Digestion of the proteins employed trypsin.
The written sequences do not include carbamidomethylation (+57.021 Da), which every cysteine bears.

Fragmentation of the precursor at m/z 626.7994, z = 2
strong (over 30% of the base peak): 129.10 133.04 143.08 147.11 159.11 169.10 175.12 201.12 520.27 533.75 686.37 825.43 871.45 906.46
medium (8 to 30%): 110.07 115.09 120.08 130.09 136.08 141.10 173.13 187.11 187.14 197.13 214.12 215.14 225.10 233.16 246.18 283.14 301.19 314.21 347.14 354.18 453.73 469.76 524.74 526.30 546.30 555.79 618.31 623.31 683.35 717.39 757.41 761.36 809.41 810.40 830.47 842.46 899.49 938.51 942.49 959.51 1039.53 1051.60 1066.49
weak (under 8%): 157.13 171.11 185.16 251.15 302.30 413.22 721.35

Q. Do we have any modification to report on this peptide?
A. Yes: oxidation on M8.

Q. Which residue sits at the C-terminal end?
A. Lysine (K)

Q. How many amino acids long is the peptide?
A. 11 residues long.

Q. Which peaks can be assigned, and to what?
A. 129.10 y1-H2O | 130.09 y1-NH3 | 133.04 imm C(cam) | 147.11 y1 | 159.11 a2 | 169.10 b2-H2O | 187.11 b2 | 246.18 y2 | 347.14 b3 | 453.73 y8 2+ | 524.74 y9-H2O 2+ | 533.75 y9 2+ | 623.31 y5 | 809.41 y7 | 842.46 y8-CH4SO | 906.46 y8 | 1066.49 y9

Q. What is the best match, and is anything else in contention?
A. {"SVCPSVTM(ox)EVK": 0.99}
Likely co-fragmented peptide: TVLIAAHGNSLR, charge 2, m/z 626.36; its peaks: 175.12 y1 | 201.12 b2 | 314.21 b3 | 546.30 y5 | 825.43 y8 | 938.51 y9 | 1051.60 y10